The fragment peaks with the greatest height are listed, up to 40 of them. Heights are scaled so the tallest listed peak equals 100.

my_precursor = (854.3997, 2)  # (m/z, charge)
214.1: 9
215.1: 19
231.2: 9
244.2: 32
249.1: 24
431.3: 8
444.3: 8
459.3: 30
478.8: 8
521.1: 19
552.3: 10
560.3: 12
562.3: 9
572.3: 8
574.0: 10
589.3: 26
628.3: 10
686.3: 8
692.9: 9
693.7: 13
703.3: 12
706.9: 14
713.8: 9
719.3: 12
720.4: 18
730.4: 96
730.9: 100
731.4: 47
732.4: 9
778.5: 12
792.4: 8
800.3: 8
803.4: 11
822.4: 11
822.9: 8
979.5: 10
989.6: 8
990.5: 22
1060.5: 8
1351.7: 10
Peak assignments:
244.2  y3+
989.6  y9+
730.4  y13++
249.1  b2+
459.3  b4+
719.3  b6+
1351.7  b11+
231.2  b2-H2O+
431.3  a4+
560.3  a5+
Leading candidate: TM(ox)PIEMPDKYELGPA (98%)
PTMs: oxidation on M2; Mass error: -2.7 ppm; Intensity explained: 34%; Species: Saccharomyces cerevisiae; Observed mass: 1706.785 Da; Residues the ladder does not order: T1-M2, P3-I4, E5-M6, P7-E11, G13-A15

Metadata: The sample was prepared from Saccharomyces cerevisiae. Sample conditions: strain: BY4741; material: isolated vacuoles; genotype: wild type; time: stationary phase. The peptides result from digestion with trypsin. Fragment masses are of low resolution, good to about 0.5 m/z.